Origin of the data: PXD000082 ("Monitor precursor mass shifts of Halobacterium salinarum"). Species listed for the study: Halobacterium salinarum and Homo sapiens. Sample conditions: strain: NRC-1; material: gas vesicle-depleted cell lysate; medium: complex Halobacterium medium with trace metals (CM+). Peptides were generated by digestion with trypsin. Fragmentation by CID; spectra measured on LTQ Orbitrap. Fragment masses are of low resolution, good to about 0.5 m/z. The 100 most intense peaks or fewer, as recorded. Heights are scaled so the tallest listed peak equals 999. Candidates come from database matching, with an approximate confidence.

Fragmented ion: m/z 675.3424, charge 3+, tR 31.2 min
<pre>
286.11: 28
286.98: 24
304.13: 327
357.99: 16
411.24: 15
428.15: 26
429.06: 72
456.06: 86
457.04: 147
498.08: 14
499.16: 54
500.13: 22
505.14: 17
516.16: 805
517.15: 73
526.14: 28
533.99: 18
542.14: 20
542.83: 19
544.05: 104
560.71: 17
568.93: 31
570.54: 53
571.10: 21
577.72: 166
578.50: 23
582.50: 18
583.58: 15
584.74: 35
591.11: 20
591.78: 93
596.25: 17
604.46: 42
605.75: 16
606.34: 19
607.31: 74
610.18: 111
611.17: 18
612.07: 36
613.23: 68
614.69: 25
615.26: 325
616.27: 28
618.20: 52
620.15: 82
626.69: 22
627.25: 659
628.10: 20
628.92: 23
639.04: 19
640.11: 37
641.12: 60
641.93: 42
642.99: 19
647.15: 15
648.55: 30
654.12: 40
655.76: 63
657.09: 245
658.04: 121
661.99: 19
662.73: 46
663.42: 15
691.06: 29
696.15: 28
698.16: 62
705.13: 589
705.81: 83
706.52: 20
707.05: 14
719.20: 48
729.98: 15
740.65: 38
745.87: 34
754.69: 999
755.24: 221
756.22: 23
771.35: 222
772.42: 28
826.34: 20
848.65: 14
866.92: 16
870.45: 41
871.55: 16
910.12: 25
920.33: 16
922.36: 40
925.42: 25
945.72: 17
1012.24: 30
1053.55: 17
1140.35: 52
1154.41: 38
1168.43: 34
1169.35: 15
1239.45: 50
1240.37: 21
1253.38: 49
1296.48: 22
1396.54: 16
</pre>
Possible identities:
- LFEHDAIADAAVVGVPDER (confidence 99%)
Calculated mass: 2023.0011 Da; Error: +2.1 ppm; Intensity explained: 56%; Cleavages seen: 7 of 18; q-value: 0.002; Measured neutral mass: 2023.005 Da; Cleavage: one end was not made by the enzyme; Stretches of unproven order: L1-I7, A8-A11, V13-G14, P16-D17
Labelled peaks: 286.11 -> y2-H2O, 304.13 -> y2, 516.16 -> y4, 517.15 -> y4 isotope, 577.72 -> b11^2+, 615.26 -> y5, 616.27 -> y5 isotope, 627.25 -> b12^2+, 705.13 -> b14^2+, 754.69 -> b15^2+, 771.35 -> y7, 772.42 -> y7 isotope, 826.34 -> b7, 870.45 -> y8, 871.55 -> y8 isotope, 925.42 -> b18^2+, 1154.41 -> b11